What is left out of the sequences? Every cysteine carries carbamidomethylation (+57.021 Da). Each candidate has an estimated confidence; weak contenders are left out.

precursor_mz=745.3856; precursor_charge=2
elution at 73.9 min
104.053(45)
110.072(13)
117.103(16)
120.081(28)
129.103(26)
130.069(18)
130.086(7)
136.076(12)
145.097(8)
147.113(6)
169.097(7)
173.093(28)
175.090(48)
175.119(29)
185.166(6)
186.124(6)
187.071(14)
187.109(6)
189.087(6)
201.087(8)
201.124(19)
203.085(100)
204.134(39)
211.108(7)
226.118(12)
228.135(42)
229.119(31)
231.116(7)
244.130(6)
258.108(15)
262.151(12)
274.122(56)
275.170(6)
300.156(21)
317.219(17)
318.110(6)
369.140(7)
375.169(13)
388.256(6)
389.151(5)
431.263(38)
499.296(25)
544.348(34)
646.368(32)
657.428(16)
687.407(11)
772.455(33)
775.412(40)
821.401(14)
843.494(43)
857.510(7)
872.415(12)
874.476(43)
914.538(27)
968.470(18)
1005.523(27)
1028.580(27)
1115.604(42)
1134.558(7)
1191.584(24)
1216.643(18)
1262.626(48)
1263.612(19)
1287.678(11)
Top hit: MAATSNAADILNLGK - almost certain, 99%
Chemical formula: C62H108N18O22S; Theoretical neutral mass: 1488.7606 Da; Mass error: -2.7 ppm; Intensity explained: 62%; From protein: Sodium:dicarboxylate symporter (Pden_4249, A1B9W9); Species: Paracoccus denitrificans; Measured neutral mass: 1488.757 Da; Order taken from the database: M1-A2
Peak annotations: {"104.053": "M immonium", "129.103": "y1-H2O", "130.086": "y1-NH3", "145.097": "int(AT-CO)", "147.113": "y1", "173.093": "int(AT)", "175.090": "a2", "186.124": "y2-H2O", "187.071": "int(AD)", "187.109": "y2-NH3", "189.087": "int(TS)", "201.124": "int(DI-CO)", "203.085": "b2", "204.134": "y2", "226.118": "int(AAT-H2O)", "228.135": "int(LN)", "229.119": "int(DI)", "244.130": "int(AAT)", "258.108": "int(AAD)", "274.122": "b3", "300.156": "int(ADI)", "317.219": "y3", "375.169": "b4", "431.263": "y4", "544.348": "y5", "657.428": "y6", "772.455": "y7", "843.494": "y8", "914.538": "y9", "1028.580": "y10", "1115.604": "y11", "1216.643": "y12", "1287.678": "y13"}
Probable co-eluting peptide: AEDEGMAVAEVIAGK/2 at m/z 745.36, with b2 201.087, y3 275.170, y4 388.256, y7 687.407, y9 857.510

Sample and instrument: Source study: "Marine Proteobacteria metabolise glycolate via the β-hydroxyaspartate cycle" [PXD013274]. Organism(s): Paracoccus denitrificans PD1222. The enzyme used for digestion was trypsin. Instrument used: Q Exactive.